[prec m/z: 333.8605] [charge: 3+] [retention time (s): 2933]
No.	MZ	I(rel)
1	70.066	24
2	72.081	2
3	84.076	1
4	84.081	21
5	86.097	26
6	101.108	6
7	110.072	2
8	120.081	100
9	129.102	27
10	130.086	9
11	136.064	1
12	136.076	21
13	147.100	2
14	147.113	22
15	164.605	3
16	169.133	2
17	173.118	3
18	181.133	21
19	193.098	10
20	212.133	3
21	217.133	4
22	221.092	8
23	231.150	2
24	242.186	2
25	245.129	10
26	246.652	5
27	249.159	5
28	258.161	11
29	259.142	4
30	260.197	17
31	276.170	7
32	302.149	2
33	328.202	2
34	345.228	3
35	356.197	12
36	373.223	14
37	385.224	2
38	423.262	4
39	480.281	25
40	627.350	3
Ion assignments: {"immonium P": 70.066, "immonium K-NH3": 84.081, "immonium L/I": 86.097, "a1": 101.108, "immonium F": 120.081, "y1-H2O": 129.102, "y1-NH3": 130.086, "immonium Y": 136.076, "y1": 147.113, "internal GY-CO": 193.098, "y3²⁺": 212.133, "internal FP-CO": 217.133, "internal GY": 221.092, "y2-H2O": 242.186, "internal FP": 245.129, "b2-H2O": 258.161, "b2-NH3": 259.142, "y2": 260.197, "b2": 276.170, "internal PFG": 302.149, "a3": 345.228, "b3-NH3": 356.197, "b3": 373.223, "y3": 423.262, "y4": 480.281, "y5": 627.350}
Match: KFPFGYIK
Reliability: almost certain
Also possible: -
Calculated monoisotopic mass: 998.5589 Da; Cleavages seen: 6 of 7; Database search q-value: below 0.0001; Protein: Leukocyte elastase inhibitor (SERPINB1, Q1JPB0); Stretches of unproven order: K1-F2

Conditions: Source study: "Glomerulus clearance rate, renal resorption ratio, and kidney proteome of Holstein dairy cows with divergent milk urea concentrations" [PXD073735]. Species sampled: Bos taurus. Sample conditions: strain: German Holstein; material: kidney cortex and medulla; medium: total mixed ration, 15% crude protein. Proteins were subjected to digestion with trypsin. The peptides were measured on Q Exactive HF.